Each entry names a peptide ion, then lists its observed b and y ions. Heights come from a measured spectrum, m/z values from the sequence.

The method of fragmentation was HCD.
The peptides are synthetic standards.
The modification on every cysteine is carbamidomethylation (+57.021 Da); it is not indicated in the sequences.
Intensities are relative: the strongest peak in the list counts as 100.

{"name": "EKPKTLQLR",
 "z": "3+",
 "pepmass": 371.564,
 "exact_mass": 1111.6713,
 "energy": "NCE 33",
 "Mz": [175.119, 242.150, 258.145, 288.203, 379.748, 416.262, 428.274, 529.346, 630.393, 758.488, 855.541],
 "rel": [42, 5, 4, 28, 11, 46, 24, 35, 100, 31, 2],
 "ann": ["y1+", "b4++", "b2+", "y2+", "y6++", "y3+", "y7++", "y4+", "y5+", "y6+", "y7+"]}

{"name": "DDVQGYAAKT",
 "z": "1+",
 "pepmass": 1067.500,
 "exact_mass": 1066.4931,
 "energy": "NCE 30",
 "Mz": [231.061, 248.160, 319.198, 330.130, 390.235, 458.188, 515.210, 553.298, 610.320, 678.273, 738.378, 749.310, 820.347, 837.446, 952.473],
 "rel": [21, 47, 34, 59, 57, 26, 100, 29, 62, 62, 11, 62, 25, 44, 11],
 "ann": ["b2+", "y2+", "y3+", "b3+", "y4+", "b4+", "b5+", "y5+", "y6+", "b6+", "y7+", "b7+", "b8+", "y8+", "y9+"]}

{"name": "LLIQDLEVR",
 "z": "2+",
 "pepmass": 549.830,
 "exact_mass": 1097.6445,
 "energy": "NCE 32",
 "Mz": [175.119, 227.175, 274.187, 340.259, 380.203, 403.230, 436.745, 516.314, 631.341, 759.400, 872.484, 985.568],
 "rel": [8, 76, 20, 4, 5, 7, 9, 26, 58, 97, 100, 12],
 "ann": ["y1+", "b2+", "y2+", "b3+", "y6++", "y3+", "y7++", "y4+", "y5+", "y6+", "y7+", "y8+"]}

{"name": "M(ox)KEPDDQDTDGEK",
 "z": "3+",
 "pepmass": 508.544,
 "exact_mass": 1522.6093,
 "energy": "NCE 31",
 "Mz": [147.113, 275.129, 276.138, 309.134, 333.177, 366.647, 405.180, 430.676, 448.204, 538.714, 549.251, 560.225, 617.260, 664.278, 732.287, 792.337, 860.345, 907.364, 1022.391],
 "rel": [30, 5, 15, 5, 41, 15, 36, 5, 31, 2, 61, 4, 16, 100, 12, 14, 3, 7, 2],
 "ann": ["y1+", "y5++", "b2+", "b5++", "y3+", "b6++", "b3+", "b7++", "y4+", "b9++", "y5+", "y10++", "b5+", "y6+", "b6+", "y7+", "b7+", "y8+", "y9+"]}

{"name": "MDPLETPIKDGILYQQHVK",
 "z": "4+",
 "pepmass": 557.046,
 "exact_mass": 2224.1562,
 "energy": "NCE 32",
 "Mz": [147.113, 246.181, 247.075, 383.240, 401.714, 458.256, 511.299, 513.270, 513.628, 543.309, 600.822, 639.357, 660.370, 664.870, 769.938, 802.421, 820.462, 884.983, 915.505, 941.525, 1085.610, 1200.637],
 "rel": [32, 13, 70, 13, 12, 13, 33, 7, 7, 7, 9, 45, 42, 29, 100, 71, 36, 28, 43, 33, 13, 23],
 "ann": ["y1+", "y2+", "b2+", "y3+", "y6++", "y7++", "y4+", "b9++", "y13+++", "y9++", "y10++", "y5+", "y17+++", "y11++", "y13++", "y6+", "y14++", "y15++", "y7+", "y16++", "y9+", "y10+"]}

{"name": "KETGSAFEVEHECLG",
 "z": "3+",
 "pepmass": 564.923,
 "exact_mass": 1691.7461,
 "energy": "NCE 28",
 "Mz": [189.123, 258.145, 359.193, 361.179, 425.701, 503.246, 574.283, 608.286, 615.255, 672.807, 721.352, 744.298, 752.822, 809.364, 843.367, 850.394, 972.409, 1078.505],
 "rel": [10, 1, 4, 4, 6, 3, 31, 8, 4, 22, 12, 14, 100, 6, 8, 8, 4, 3],
 "ann": ["y2+", "b2+", "b3+", "b7++", "b8++", "b5+", "b6+", "b11++", "y5+", "b12++", "b7+", "y6+", "b13++", "b14++", "y7+", "b8+", "y8+", "b10+"]}

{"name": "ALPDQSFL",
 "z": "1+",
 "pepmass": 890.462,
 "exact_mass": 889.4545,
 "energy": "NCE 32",
 "Mz": [185.128, 279.170, 366.202, 494.261, 525.267, 609.288, 612.299, 706.341, 759.367, 819.425],
 "rel": [3, 10, 2, 8, 7, 3, 5, 100, 5, 5],
 "ann": ["b2+", "y2+", "y3+", "y4+", "b5+", "y5+", "b6+", "y6+", "b7+", "y7+"]}

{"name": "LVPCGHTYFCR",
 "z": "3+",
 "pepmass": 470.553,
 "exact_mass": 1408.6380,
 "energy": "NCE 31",
 "Mz": [175.119, 213.160, 335.150, 442.198, 482.218, 550.724, 599.250, 645.281, 746.329, 883.388, 940.409, 1100.440],
 "rel": [5, 18, 4, 9, 21, 42, 100, 19, 26, 9, 29, 9],
 "ann": ["y1+", "b2+", "y2+", "y6++", "y3+", "y8++", "y9++", "y4+", "y5+", "y6+", "y7+", "y8+"]}